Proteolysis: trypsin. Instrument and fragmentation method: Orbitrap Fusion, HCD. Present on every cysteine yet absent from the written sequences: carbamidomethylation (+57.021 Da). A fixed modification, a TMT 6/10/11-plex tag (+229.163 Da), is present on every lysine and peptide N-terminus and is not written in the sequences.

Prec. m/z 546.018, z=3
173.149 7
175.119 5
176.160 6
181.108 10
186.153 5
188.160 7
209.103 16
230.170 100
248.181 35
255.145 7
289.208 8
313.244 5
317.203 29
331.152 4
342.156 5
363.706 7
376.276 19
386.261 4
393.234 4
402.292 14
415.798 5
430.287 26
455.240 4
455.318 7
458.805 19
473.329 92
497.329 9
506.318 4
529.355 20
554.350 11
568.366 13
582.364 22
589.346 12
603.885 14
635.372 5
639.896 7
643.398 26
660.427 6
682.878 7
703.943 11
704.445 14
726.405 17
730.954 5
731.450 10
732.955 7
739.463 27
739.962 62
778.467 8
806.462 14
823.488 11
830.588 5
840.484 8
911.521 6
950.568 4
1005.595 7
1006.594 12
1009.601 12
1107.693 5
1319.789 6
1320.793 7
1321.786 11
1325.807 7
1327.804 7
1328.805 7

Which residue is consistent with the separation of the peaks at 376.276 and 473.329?
The gap is 97.053, which matches proline (P), residue mass 97.053.

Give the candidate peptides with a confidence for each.
SIVNYKPK
ID confidence: high, 99%

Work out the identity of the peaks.
230.170 (whole tag) | 289.208 (a1) | 317.203 (b1) | 376.276 (y1) | 402.292 (a2) | 415.798 (y3++) | 430.287 (b2) | 455.318 (y2-H2O) | 473.329 (y2) | 497.329 (y4++) | 529.355 (b3) | 554.350 (y5++) | 582.364 (b6++) | 603.885 (y6++) | 635.372 (int(NYK)) | 643.398 (b4) | 660.427 (y7++) | 778.467 (a5) | 806.462 (b5) | 830.588 (y3) | 1107.693 (y5)

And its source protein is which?
Alpha-actinin-1 (Actn1, Q9Z1P2), residues 677 to 684.

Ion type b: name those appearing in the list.
b1, b2, b3, b4, b5 and b6.

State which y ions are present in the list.
y1, y2, y3, y4, y5, y6 and y7.

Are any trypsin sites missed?
Zero missed sites.